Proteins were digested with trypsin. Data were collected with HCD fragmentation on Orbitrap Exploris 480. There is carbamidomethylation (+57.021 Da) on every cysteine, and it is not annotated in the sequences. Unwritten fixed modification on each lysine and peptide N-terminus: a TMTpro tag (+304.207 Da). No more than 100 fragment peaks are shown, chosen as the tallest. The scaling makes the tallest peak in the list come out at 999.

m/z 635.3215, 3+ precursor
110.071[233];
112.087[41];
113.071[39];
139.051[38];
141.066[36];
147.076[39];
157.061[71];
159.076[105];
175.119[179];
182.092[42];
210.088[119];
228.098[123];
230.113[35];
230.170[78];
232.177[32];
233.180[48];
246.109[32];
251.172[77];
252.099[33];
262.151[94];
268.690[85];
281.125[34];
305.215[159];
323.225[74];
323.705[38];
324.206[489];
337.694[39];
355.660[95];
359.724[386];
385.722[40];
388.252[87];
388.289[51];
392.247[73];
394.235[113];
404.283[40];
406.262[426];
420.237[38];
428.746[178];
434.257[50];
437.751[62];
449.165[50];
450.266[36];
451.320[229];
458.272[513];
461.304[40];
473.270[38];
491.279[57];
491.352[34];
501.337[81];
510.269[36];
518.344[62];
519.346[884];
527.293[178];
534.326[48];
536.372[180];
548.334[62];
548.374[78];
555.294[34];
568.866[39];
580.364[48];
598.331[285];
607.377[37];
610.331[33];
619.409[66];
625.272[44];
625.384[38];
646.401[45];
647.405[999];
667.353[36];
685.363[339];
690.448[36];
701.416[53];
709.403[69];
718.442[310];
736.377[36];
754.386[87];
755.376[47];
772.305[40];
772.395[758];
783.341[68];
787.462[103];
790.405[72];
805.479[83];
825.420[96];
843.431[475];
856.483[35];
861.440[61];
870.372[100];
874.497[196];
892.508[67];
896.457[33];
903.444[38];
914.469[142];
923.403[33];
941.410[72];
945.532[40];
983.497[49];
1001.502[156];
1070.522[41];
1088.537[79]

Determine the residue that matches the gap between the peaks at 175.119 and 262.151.
That is a gap of 87.032, so it matches serine (S) (residue mass 87.032).

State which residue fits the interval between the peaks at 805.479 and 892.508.
Here the gap is 87.029, a match for serine (S) with its residue mass of 87.032.

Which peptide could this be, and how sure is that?
TLQASSAASSAS(ph)PVSR, 0.99

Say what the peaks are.
imm(R-NH3) at 112.087, int AS-H2O at 141.066, int AS at 159.076, y(1) at 175.119, int ASS-H2O at 228.098, int SAA at 230.113, int ASS at 246.109, y(2) at 262.151, intact tag at 305.215, b(1) at 406.262, y(4) at 458.272, a(2) at 491.352, b(2)-H2O at 501.337, b(2) at 519.346, y(5)-H3PO4 at 527.293, y(6)-H3PO4 at 598.331, a(3) at 619.409, y(5) at 625.272, b(3) at 647.405, y(7)-H3PO4 at 685.363, a(4) at 690.448, b(4)-NH3 at 701.416, b(4) at 718.442, y(8)-H3PO4 at 772.395, y(7) at 783.341, b(5)-H2O at 787.462, b(5) at 805.479, y(9)-H3PO4 at 843.431, y(8) at 870.372, b(6)-H2O at 874.497, b(6) at 892.508, y(10)-H3PO4 at 914.469, y(9)-H2O at 923.403, y(9) at 941.410, b(7)-H2O at 945.532, y(11)-H3PO4 at 1001.502, y(12)-H3PO4 at 1088.537